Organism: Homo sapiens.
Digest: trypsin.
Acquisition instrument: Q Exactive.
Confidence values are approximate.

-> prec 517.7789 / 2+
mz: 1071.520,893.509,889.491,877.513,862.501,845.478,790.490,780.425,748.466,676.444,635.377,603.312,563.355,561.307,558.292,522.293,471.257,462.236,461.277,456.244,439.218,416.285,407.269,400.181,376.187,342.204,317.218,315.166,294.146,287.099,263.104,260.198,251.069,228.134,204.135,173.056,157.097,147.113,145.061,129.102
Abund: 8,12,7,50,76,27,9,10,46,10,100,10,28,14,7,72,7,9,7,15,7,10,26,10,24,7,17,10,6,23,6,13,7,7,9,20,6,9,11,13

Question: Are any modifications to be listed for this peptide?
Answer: Yes, this peptide carries carbamylation on the N-terminus.

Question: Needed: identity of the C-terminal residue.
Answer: Lysine, symbol K.

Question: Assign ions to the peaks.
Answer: {"y5": 635.38, "y7": 862.50, "y4": 522.29, "y6": 748.47, "y7-17": 845.48, "y3": 407.27, "internal LDF": 376.19, "b2": 287.10, "b1": 173.06, "internal NLLD": 456.24, "y1-18": 129.10, "y2": 260.20, "a1": 145.06, "b3": 400.18, "y1": 147.11, "internal LLD": 342.20, "internal NL": 228.13, "internal DF": 263.10}

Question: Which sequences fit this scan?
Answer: [+43.0058]-ENLLDFIK
Estimated probability: 90%
Close rivals: none close

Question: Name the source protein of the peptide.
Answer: Protein disulfide-isomerase (P4HB, P07237), residues 223 to 230.

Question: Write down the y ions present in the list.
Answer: y1, y2, y3, y4, y5, y6 and y7.